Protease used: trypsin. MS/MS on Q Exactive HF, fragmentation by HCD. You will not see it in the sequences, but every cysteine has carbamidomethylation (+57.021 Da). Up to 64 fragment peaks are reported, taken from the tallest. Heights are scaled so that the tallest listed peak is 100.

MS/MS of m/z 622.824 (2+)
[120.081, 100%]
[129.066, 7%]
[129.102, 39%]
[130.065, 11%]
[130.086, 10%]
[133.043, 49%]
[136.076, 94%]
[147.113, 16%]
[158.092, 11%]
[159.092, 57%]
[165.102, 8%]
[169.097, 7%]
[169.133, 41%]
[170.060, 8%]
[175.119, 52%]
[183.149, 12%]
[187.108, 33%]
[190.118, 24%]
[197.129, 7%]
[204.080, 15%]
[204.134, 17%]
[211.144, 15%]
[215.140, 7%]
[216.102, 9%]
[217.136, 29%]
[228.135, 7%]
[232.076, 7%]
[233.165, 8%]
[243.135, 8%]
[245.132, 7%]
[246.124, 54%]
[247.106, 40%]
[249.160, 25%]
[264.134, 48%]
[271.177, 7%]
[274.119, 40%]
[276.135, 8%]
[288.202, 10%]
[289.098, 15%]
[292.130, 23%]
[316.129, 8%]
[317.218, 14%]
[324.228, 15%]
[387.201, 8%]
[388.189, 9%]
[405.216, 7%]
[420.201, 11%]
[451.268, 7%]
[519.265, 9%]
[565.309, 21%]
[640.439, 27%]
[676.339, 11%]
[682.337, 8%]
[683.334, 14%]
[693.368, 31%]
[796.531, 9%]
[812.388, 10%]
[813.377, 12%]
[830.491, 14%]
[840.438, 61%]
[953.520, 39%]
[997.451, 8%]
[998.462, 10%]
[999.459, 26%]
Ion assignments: 175.119: y1 | 288.202: y2 | 451.268: y3 | 565.309: y4 | 693.368: y5 | 840.438: y6 | 953.520: y7 | 292.130: b2 | 405.216: b3 | 158.092: y1-NH3 | 271.177: y2-NH3 | 676.339: y5-NH3 | 274.119: b2-H2O | 387.201: b3-H2O | 388.189: b3-NH3 | 264.134: a2 | 276.135: internal-FQ | 120.081: imm F | 136.076: imm Y
Candidates, best first:
1) QYIFQNYLR (prob. 0.99)
Calculated mass: 1243.6350 Da | Backbone bonds with an ion: 7 of 8 | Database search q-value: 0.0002 | Precursor neutral mass: 1243.633 Da | Order not shown by the fragments: Q1-Y2